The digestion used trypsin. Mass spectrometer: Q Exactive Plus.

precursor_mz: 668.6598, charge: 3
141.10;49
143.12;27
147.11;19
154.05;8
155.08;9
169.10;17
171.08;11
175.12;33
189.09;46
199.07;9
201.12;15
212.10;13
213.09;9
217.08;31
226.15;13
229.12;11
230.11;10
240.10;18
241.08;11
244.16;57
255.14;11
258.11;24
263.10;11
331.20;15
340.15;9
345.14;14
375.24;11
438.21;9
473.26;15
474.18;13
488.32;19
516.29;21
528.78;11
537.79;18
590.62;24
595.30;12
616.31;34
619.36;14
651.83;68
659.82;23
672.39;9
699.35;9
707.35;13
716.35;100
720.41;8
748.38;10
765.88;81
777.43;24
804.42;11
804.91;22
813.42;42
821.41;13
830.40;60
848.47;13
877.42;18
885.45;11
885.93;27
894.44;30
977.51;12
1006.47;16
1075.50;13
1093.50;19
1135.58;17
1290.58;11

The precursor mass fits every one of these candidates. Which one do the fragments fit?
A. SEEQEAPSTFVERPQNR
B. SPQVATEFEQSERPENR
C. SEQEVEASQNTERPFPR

It is C, SEQEVEASQNTERPFPR. Matches among the b and y ions: 5 for A, 1 for B and 12 for C.

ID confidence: 90%
Peaks accounted for: 175.12 y1, 189.09 a2, 199.07 b2-H2O, 201.12 int(EV-CO), 217.08 b2, 229.12 int(EV), 230.11 int(EQ-CO), 240.10 int(EQ-H2O), 255.14 y2-NH3, 258.11 int(EQ), 345.14 b3, 474.18 b4, 516.29 y4, 616.31 y10++, 651.83 y11++, 672.39 y5, 707.35 y12-H2O++, 716.35 y12++, 765.88 y13++, 830.40 y14++, 885.93 y15-NH3++, 894.44 y15++